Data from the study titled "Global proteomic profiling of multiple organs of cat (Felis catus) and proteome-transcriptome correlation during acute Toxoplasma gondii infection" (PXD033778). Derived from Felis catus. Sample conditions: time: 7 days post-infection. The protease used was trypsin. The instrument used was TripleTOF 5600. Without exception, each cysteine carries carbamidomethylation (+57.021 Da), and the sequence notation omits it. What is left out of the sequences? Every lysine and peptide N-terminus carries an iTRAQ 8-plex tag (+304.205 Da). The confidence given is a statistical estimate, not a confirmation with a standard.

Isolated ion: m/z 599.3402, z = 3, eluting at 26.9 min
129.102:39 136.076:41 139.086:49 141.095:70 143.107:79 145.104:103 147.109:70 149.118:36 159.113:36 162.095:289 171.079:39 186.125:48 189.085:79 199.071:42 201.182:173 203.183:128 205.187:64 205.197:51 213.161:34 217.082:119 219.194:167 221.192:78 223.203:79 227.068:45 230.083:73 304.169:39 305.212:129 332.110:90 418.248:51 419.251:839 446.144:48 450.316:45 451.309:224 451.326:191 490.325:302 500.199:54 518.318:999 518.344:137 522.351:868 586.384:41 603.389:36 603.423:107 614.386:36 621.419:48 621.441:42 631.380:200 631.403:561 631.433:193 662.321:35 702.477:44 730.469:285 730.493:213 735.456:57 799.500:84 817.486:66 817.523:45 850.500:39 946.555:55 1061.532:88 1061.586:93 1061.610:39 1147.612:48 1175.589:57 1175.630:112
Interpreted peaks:
ion	m/z
y1	451.326
y2	522.351
y3	621.419
y4	735.456
y5	850.500
b1	419.251
b2	518.318
b3	631.403
b4	730.469
b5	817.523
b6	946.555
b7	1061.586
b8	1175.630
y8-H2O	1147.612
b3-NH3	614.386
b5-H2O	799.500
a2	490.325
a3	603.423
a4	702.477
internal SE-CO	189.085
internal SE-H2O	199.071
internal SE	217.082
whole tag	305.212
Plausible peptides:
1) NVLVSEDNVAK: 90%
Chemical formula: C64[13C]14H134N20[15N]2O25
Theoretical neutral mass: 1795.0301 Da
Share of listed intensity explained: 60%
Bond coverage: 10 of 10
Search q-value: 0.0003
Protein: Tyrosine-protein kinase (CSK, A0ABI8A1D8)
Taxon: Felis catus